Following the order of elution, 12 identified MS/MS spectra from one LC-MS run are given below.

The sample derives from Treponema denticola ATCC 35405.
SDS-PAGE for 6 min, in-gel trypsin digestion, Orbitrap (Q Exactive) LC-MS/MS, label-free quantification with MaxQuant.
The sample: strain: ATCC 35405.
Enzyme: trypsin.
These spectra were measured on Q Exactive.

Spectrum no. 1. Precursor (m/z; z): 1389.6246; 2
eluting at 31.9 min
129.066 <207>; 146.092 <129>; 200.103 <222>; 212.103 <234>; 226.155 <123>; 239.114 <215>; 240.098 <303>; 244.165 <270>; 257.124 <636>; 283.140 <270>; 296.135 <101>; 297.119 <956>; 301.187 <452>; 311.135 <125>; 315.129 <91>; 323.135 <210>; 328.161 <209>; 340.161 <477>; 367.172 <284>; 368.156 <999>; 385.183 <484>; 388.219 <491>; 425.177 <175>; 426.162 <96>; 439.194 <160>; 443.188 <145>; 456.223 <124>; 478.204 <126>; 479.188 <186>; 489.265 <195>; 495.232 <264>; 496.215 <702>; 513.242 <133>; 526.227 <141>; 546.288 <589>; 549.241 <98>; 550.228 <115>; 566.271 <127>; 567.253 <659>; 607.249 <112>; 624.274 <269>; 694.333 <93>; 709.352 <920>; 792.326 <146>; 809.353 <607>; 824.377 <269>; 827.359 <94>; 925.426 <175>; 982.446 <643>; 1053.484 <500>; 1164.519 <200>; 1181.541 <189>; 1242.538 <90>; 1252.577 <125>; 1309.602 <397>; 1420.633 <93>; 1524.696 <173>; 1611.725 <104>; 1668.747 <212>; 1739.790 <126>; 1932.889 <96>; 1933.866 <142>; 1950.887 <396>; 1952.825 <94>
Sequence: QQGAQAGADPNAGSSQGAQAGTDYGTSGPK as its M+1 isotope [99%]
What each peak is: y2 244.17 | y3 301.19 | y4 388.22 | y5 489.27 | y6 546.29 | y7 709.35 | y8 824.38 | y9 925.43 | y10 982.45 | y11 1053.48 | y12 1181.54 | y13 1252.58 | y14 1309.60 | y16 1524.70 | y17 1611.73 | y18 1668.75 | y19 1739.79 | y21 1950.89 | b2 257.12 | b4 385.18 | b5 513.24 | b9 827.36 | y2-H2O 226.16 | y12-NH3 1164.52 | y15-NH3 1420.63 | y21-NH3 1933.87 | b2-H2O 239.11 | b2-NH3 240.10 | b3-H2O 296.14 | b3-NH3 297.12 | b4-H2O 367.17 | b4-NH3 368.16 | b5-H2O 495.23 | b5-NH3 496.22 | b6-H2O 566.27 | b6-NH3 567.25 | b7-NH3 624.27 | b8-H2O 694.33 | b9-H2O 809.35 | int GA 129.07 | int AQ 200.10 | int PN 212.10 | int PNA 283.14 | int AGAD 315.13 | int GAQA 328.16 | int PNAG 340.16

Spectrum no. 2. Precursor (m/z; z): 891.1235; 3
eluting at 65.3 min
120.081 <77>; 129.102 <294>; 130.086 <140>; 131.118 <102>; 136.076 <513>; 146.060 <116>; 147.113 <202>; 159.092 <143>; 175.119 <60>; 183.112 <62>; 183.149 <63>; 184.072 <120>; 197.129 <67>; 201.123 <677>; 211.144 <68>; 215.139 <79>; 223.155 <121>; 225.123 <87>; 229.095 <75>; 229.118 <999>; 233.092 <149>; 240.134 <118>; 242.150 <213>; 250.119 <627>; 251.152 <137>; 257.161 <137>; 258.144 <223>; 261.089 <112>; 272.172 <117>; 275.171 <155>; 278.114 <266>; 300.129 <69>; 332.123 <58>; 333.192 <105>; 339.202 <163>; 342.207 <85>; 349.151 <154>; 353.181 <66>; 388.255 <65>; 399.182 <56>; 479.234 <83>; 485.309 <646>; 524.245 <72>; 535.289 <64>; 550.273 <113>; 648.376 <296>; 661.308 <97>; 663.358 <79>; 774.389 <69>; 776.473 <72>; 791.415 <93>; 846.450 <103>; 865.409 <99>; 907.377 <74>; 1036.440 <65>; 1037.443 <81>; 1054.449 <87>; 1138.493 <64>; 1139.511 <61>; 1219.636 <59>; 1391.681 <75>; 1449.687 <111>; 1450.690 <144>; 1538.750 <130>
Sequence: VELQANNIHIFGDADQEKYPLQK as its M+1 isotope [98%]
What each peak is: y1 147.11 | y2 275.17 | y3 388.26 | y4 485.31 | y5 648.38 | y6 776.47 | y10 1219.64 | y12 1391.68 | y13 1538.75 | b2 229.12 | y1-H2O 129.10 | y1-NH3 130.09 | y2-H2O 257.16 | y2-NH3 258.14 | a2 201.12 | int PL-CO 183.15 | int PL 211.14 | int IH-CO 223.16 | int NN 229.10 | int LQ 242.15 | int IH 251.15 | int ANN 300.13 | int PLQ 339.20 | int NNIH 479.23 | immonium F 120.08 | immonium Y 136.08

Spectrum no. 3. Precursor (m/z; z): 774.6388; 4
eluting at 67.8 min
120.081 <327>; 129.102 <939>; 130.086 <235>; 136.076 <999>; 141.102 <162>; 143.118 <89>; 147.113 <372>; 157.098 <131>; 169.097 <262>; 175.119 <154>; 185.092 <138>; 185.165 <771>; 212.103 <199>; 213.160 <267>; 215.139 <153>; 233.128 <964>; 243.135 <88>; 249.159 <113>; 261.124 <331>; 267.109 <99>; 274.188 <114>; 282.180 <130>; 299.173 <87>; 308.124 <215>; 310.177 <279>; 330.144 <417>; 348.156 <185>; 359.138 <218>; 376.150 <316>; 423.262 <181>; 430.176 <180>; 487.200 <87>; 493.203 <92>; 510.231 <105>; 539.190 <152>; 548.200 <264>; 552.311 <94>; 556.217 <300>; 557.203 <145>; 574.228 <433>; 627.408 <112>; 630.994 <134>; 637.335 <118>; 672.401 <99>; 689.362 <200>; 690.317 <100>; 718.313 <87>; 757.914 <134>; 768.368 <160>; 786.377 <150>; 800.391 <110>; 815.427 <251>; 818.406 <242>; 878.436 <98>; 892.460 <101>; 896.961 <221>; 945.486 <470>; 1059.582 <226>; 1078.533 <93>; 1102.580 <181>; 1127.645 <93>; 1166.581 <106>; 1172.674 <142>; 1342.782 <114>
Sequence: LVPNM[Oxidation]AGSPYSAPYDGDGLLLKEHELYK as its M+2 isotope [98%]
What each peak is: y1 147.11 | y2 310.18 | y3 423.26 | y5 689.36 | y6 818.41 | y8 1059.58 | y9 1172.67 | y11 1342.78 | y13 2+ 757.91 | y14 2+ 815.43 | y15 2+ 896.96 | y16 2+ 945.49 | b2 213.16 | b8 786.38 | y1-H2O 129.10 | y1-NH3 130.09 | y6-H2O 800.39 | b8-H2O 768.37 | a2 185.17 | int SPY-H2O 330.14 | int SPY 348.16 | int PNM[Oxidation] 359.14 | int PYD 376.15 | int PNM[Oxidation]A 430.18 | int PNM[Oxidation]AG 487.20 | int PYDGD 548.20 | int PNM[Oxidation]AGS 574.23 | immonium Y 136.08

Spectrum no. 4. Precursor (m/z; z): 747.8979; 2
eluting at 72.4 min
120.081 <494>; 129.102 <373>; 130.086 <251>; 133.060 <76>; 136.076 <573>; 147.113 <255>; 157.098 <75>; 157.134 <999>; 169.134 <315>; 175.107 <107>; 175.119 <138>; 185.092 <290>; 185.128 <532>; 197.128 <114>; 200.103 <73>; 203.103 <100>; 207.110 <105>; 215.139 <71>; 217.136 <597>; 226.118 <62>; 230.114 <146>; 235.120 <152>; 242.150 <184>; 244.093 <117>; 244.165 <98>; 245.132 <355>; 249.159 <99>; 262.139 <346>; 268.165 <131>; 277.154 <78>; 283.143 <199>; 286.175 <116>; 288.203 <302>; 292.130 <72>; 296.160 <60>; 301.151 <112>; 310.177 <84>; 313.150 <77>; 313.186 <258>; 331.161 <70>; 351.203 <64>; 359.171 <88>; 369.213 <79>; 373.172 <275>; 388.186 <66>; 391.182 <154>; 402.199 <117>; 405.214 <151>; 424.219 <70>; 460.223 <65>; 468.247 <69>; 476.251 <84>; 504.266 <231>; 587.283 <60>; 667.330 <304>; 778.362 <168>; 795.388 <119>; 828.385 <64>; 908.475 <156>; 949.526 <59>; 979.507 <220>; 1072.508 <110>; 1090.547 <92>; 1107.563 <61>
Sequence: AITTQALQYLEDK as its M+1 isotope [99%]
What each peak is: y1 147.11 | y2 262.14 | y3 391.18 | y4 504.27 | y5 667.33 | y6 795.39 | y7 908.48 | y8 979.51 | y9 1107.56 | b2 185.13 | b3 286.18 | y1-H2O 129.10 | y1-NH3 130.09 | y3-H2O 373.17 | y6-NH3 778.36 | y9-NH3 1090.55 | b3-H2O 268.17 | b4-H2O 369.21 | a2 157.13 | int TT-CO 175.11 | int TT-H2O 185.09 | int IT-H2O 197.13 | int QA 200.10 | int TT 203.10 | int IT 215.14 | int TQ 230.11 | int LQ 242.15 | int YL-CO 249.16 | int YL 277.15 | int QY 292.13 | int TQA 301.15 | int TTQ-H2O 313.15 | int QAL 313.19 | int TTQ 331.16 | int TTQA 402.20 | int LQY 405.21 | int ALQY 476.25 | immonium Y 136.08

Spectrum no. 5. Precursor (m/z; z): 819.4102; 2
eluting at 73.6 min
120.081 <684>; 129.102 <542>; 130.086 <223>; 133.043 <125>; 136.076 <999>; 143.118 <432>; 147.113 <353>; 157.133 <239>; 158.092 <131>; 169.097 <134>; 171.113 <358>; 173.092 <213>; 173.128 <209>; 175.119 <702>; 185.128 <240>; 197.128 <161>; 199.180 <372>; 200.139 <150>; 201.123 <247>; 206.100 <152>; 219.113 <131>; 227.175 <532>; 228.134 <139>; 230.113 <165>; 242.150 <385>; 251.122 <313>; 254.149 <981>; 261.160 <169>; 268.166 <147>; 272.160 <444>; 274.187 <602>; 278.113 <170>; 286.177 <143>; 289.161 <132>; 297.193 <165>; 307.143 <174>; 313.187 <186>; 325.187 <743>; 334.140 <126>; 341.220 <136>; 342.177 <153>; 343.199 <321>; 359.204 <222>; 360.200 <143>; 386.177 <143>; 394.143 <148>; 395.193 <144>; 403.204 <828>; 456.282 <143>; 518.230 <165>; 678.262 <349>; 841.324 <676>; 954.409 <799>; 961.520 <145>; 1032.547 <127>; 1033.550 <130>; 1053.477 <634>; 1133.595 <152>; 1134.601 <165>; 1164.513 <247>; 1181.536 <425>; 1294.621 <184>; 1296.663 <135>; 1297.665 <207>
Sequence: GLTALQVLYC[Carbamidomethyl]DNNR as its M+1 isotope [99%]
What each peak is: y1 175.12 | y2 289.16 | y3 403.20 | y4 518.23 | y5 678.26 | y6 841.32 | y7 954.41 | y8 1053.48 | y9 1181.54 | y10 1294.62 | b2 171.11 | b3 272.16 | b4 343.20 | b5 456.28 | y1-NH3 158.09 | y3-NH3 386.18 | y9-NH3 1164.51 | b3-H2O 254.15 | b4-H2O 325.19 | a2 143.12 | int AL-CO 157.13 | int TA 173.09 | int AL 185.13 | int QV-CO 200.14 | int QV 228.13 | int LQ 242.15 | int LTA-H2O 268.17 | int LTA 286.18 | int ALQ 313.19 | int LQV 341.22 | immonium C(cam) 133.04 | immonium Y 136.08

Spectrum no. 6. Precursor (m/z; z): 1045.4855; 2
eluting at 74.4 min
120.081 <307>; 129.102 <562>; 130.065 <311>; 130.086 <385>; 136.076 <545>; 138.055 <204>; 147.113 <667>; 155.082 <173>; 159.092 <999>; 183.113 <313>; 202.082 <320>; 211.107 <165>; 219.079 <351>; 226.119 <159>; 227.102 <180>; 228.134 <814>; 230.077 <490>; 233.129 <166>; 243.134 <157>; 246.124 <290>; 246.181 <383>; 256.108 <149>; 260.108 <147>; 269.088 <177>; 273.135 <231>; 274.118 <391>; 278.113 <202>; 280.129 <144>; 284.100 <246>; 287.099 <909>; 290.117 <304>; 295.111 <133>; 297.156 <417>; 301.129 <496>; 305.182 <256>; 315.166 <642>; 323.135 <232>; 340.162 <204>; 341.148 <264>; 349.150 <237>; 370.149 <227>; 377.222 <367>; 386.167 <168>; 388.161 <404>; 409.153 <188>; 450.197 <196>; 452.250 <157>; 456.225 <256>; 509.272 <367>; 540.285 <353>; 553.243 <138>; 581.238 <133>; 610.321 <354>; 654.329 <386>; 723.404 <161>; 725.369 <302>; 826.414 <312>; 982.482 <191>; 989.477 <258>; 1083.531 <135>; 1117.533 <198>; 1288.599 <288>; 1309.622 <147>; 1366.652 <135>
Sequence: INSWNWGNGAYTANYMVK as its M+1 isotope [99%]
What each peak is: y1 147.11 | y2 246.18 | y3 377.22 | y4 540.29 | y5 654.33 | y6 725.37 | y7 826.41 | y8 989.48 | y10 1117.53 | y12 1288.60 | b2 228.13 | b3 315.17 | y1-H2O 129.10 | y1-NH3 130.09 | b2-NH3 211.11 | b3-H2O 297.16 | int ANY 349.15 | int NSW-H2O 370.15 | int NSW 388.16 | int NYM 409.15 | int YTAN 450.20 | immonium Y 136.08 | immonium W 159.09

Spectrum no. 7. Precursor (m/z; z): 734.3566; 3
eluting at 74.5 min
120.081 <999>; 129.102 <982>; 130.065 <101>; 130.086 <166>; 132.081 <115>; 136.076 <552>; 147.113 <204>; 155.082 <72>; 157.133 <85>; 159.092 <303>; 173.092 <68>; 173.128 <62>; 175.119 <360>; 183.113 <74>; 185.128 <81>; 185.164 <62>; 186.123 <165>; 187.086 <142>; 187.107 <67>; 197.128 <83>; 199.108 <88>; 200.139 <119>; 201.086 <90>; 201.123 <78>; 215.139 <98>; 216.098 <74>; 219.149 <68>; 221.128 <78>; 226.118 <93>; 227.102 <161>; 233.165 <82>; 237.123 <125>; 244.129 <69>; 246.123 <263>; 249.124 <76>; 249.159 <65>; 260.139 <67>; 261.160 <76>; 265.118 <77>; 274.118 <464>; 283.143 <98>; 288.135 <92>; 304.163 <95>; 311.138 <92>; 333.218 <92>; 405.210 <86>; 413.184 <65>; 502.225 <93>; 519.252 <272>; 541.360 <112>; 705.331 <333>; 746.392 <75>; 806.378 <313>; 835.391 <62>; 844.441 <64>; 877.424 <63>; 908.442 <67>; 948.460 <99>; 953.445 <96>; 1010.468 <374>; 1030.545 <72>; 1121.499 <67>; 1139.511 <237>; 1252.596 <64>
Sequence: GKFVAENMAIEGFTWNTER as its M+1 isotope [99%]
What each peak is: y1 175.12 | y2 304.16 | y3 405.21 | y4 519.25 | y5 705.33 | y6 806.38 | y7 953.45 | y8 1010.47 | y9 1139.51 | y10 1252.60 | b2 186.12 | b8 877.42 | b9 948.46 | y4-NH3 502.23 | y9-H2O 1121.50 | int AI-CO 157.13 | int AE-CO 173.09 | int AI 185.13 | int AE 201.09 | int NT 216.10 | int FT-CO 221.13 | int FT 249.12 | int TW-CO 260.14 | int TW 288.14 | immonium F 120.08 | immonium W 159.09

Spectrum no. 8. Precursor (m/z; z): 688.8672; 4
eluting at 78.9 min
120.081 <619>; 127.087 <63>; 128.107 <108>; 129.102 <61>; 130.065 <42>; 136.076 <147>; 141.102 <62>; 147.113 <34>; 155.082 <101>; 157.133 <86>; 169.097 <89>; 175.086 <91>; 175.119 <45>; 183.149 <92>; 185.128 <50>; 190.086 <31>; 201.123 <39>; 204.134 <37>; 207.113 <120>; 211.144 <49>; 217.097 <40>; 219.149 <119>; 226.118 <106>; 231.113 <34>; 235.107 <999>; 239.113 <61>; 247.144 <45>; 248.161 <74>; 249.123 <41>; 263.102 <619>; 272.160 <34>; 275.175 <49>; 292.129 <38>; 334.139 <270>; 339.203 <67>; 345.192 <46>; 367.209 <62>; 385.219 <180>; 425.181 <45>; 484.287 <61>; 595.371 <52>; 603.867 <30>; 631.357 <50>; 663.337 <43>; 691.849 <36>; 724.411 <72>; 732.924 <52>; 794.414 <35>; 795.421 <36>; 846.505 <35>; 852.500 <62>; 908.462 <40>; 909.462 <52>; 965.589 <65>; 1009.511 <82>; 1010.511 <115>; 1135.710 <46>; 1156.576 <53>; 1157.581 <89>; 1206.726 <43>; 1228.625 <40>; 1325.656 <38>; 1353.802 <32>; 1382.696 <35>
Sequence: FVEFGGYEMPIQFAGILKEHLAVR as its M+1 isotope [90%]
What each peak is: y1 175.12 | y5 595.37 | y6 724.41 | y7 852.50 | y8 965.59 | y10 1135.71 | y11 1206.73 | y11 2+ 603.87 | y12 1353.80 | y15 2+ 846.51 | b2 247.14 | y13-NH3 2+ 732.92 | a2 219.15 | int EFG 334.14 | int PIQ 339.20 | int FGGY 425.18 | immonium F 120.08 | immonium Y 136.08

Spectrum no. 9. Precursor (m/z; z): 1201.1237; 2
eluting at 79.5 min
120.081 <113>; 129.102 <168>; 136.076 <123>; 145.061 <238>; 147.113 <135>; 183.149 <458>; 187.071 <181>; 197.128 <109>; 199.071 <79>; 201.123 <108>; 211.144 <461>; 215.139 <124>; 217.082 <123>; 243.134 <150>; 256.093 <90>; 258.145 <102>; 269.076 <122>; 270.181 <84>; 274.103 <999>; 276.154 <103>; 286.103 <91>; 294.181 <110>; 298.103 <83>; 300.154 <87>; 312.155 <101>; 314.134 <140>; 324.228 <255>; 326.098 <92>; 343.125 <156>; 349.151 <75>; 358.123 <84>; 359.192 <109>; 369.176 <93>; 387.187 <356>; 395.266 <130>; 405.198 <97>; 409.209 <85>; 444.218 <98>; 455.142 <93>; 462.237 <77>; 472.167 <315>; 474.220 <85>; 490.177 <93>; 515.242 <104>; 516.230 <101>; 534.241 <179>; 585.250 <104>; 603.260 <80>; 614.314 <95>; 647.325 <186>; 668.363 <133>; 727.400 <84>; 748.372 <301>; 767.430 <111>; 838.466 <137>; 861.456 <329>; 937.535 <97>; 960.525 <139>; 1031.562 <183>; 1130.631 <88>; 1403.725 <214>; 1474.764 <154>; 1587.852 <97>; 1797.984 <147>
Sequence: SGEISEPILAGSEVAVLTLEEEK as its M+1 isotope [99%]
What each peak is: y1 147.11 | y2 276.15 | y3 405.20 | y4 534.24 | y5 647.33 | y6 748.37 | y7 861.46 | y8 960.53 | y9 1031.56 | y10 1130.63 | y13 1403.73 | y14 1474.76 | y15 1587.85 | y17 1797.98 | b2 145.06 | b3 274.10 | b4 387.19 | b5 474.22 | b6 603.26 | y1-H2O 129.10 | y2-H2O 258.15 | y4-H2O 516.23 | b3-H2O 256.09 | b4-H2O 369.18 | b6-H2O 585.25 | a4 359.19 | int PI-CO 183.15 | int GE 187.07 | int LT-H2O 197.13 | int SE-H2O 199.07 | int IS 201.12 | int PI 211.14 | int LT 215.14 | int SE 217.08 | int EI 243.13 | int VAV 270.18 | int GEI 300.15 | int SEP 314.13 | int PIL 324.23 | int PILA 395.27

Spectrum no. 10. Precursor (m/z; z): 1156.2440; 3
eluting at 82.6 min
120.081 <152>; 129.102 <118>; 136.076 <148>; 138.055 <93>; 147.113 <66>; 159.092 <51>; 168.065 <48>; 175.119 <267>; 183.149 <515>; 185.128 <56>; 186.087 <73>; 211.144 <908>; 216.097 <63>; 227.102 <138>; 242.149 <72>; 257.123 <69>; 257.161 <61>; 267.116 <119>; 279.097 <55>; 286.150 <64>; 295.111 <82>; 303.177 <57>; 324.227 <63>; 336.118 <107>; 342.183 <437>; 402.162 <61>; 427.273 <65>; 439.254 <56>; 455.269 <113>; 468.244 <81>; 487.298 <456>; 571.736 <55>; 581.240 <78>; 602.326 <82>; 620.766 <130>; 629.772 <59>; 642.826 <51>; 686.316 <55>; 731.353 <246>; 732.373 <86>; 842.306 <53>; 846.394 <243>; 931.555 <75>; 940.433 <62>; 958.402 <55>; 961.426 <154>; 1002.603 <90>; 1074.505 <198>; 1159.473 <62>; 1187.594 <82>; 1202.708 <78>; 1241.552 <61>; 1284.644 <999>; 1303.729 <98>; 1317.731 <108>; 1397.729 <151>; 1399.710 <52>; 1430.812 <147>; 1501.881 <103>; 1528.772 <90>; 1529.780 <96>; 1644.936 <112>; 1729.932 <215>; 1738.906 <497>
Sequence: MYTNADYVNSVLAAGGVPLMLPIIDDEDAIQR as its M+2 isotope [99%]
What each peak is: y1 175.12 | y2 303.18 | y4 487.30 | y5 602.33 | y7 846.39 | y8 961.43 | y9 1074.51 | y10 1187.59 | y11 1284.64 | y11 2+ 642.83 | y12 1397.73 | y13 1528.77 | y15 1738.91 | b2 295.11 | b5 581.24 | b8 958.40 | b10 1159.47 | y2-NH3 286.15 | b7-NH3 842.31 | a2 267.12 | int PL-CO 183.15 | int LA 185.13 | int NA 186.09 | int PL 211.14 | int TN 216.10 | int IQ 242.15 | int AAGG 257.12 | int DY 279.10 | int LPI 324.23 | int PLM 342.18 | int TNAD 402.16 | int PIID 439.25 | int PLML 455.27 | immonium Y 136.08 | y13 iso1 1529.78

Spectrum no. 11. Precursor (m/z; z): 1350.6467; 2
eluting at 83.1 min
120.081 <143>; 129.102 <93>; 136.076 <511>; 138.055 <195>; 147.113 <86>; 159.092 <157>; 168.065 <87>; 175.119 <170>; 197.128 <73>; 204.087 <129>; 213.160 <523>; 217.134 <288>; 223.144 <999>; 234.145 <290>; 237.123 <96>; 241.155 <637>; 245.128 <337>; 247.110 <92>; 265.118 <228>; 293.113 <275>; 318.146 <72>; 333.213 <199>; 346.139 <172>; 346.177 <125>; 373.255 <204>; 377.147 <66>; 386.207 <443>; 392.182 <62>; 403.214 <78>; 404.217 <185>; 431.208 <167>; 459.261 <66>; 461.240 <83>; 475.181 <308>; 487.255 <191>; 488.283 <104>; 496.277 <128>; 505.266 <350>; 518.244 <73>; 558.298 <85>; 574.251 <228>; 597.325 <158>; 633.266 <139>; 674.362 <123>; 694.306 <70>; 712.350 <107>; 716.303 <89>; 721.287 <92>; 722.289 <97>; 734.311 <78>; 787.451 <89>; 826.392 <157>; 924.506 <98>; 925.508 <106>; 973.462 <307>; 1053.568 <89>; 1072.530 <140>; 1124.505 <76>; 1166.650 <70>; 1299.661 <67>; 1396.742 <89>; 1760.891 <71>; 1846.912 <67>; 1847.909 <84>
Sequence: [Delta:H(2)C(2)]-ITYTPFWSDTYNLVFNDTYVSK [90%]
What each peak is: y1 147.11 | y2 234.15 | y3 333.21 | y4 496.28 | y5 597.33 | y6 712.35 | y7 826.39 | y8 973.46 | y9 1072.53 | y11 1299.66 | b2 241.16 | b3 404.22 | b4 505.27 | y1-H2O 129.10 | b2-H2O 223.14 | b3-H2O 386.21 | b4-H2O 487.26 | a2 213.16 | int PF-CO 217.13 | int TY-CO 237.12 | int PF 245.13 | int TY-H2O 247.11 | int TY 265.12 | int TPF 346.18 | int FND 377.15 | int PFW 431.21 | int PFWSD 633.27 | int PFWSDT 734.31 | immonium F 120.08 | immonium Y 136.08 | immonium W 159.09

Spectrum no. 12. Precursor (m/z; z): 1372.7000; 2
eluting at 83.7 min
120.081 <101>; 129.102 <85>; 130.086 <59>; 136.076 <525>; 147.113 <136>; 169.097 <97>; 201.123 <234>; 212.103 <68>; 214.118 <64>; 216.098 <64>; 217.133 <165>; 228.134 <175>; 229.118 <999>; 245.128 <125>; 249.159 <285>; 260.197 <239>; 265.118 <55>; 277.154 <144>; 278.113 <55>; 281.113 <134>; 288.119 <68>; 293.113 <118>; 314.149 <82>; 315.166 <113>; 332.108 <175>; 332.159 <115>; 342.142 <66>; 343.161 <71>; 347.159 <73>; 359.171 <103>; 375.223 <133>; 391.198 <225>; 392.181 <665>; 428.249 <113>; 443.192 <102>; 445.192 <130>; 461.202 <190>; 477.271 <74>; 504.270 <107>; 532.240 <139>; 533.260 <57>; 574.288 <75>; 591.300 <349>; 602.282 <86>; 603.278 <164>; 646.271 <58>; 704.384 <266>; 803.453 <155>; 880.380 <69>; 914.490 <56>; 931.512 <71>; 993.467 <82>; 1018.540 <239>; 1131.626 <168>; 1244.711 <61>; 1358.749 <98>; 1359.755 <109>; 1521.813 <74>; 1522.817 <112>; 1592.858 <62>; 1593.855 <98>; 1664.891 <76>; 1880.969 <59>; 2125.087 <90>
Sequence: VEYINPFSEAAYNILSQVLSEDIK as its M+2 isotope [95%]
What each peak is: y1 147.11 | y2 260.20 | y3 375.22 | y4 504.27 | y5 591.30 | y6 704.38 | y7 803.45 | y8 931.51 | y9 1018.54 | y10 1131.63 | y11 1244.71 | y12 1358.75 | y13 1521.81 | y14 1592.86 | b2 229.12 | b3 392.18 | y1-H2O 129.10 | y1-NH3 130.09 | y8-NH3 914.49 | b5-NH3 602.28 | a2 201.12 | int NP 212.10 | int SQ 216.10 | int PF-CO 217.13 | int IN 228.13 | int PF 245.13 | int YI-CO 249.16 | int EY-CO 265.12 | int YI 277.15 | int YN 278.11 | int SEA 288.12 | int EY 293.11 | int PFS-H2O 314.15 | int SQV 315.17 | int SED 332.11 | int PFS 332.16 | int NPF 359.17 | int YIN 391.20 | int NILS 428.25 | int LSED 445.19 | int PFSE 461.20 | int PFSEA 532.24 | int PFSEAA 603.28 | immonium F 120.08 | immonium Y 136.08 | y12 iso1 1359.76 | y13 iso1 1522.82 | y14 iso1 1593.86